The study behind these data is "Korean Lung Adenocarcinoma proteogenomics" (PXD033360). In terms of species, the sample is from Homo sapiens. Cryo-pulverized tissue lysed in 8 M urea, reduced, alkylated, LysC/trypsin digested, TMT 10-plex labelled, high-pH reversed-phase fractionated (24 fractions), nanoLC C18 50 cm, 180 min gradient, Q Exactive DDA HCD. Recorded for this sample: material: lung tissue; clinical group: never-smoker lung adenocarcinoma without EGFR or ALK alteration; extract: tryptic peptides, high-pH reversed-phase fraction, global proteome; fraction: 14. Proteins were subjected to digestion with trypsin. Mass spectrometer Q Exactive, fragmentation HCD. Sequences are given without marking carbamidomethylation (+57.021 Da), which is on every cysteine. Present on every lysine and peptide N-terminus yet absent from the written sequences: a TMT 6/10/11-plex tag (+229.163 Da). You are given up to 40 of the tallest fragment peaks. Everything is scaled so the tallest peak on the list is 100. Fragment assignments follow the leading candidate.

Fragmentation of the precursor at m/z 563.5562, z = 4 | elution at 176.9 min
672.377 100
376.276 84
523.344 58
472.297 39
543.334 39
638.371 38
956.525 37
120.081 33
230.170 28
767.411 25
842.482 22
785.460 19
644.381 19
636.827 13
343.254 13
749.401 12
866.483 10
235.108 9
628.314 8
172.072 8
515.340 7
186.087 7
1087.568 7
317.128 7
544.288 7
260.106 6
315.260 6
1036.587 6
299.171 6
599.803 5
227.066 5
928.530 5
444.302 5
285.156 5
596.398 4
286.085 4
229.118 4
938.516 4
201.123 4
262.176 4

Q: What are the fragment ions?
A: 376.276 (y1 +K); 523.344 (y2 +F); 262.176 (y2²⁺); 638.371 (y3 +D); 767.411 (y4 +E); 866.483 (y5 +V); 1036.587 (y7 +GL); 343.254 (b1 +L); 472.297 (b2 +E); 543.334 (b3 +A); 672.377 (b4 +E); 785.460 (b5 +L); 842.482 (b6 +G); 956.525 (b7 +N); 1087.568 (b8 +M); 749.401 (y4-H2O); 938.516 (b7-H2O); 315.260 (a1); 444.302 (a2); 515.340 (a3); 644.381 (a4); 928.530 (a7); 172.072 (internal GN); 186.087 (internal QG); 201.123 (internal VE-CO); 229.118 (internal VE); 260.106 (internal MQ); 285.156 (internal LGN); 299.171 (internal QGL); 317.128 (internal MQG); 120.081 (imm F); 230.170 (tag ion)

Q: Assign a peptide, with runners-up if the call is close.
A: LEAELGNMQGLVEDFK (confident)

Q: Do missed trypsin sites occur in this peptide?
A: Zero missed sites.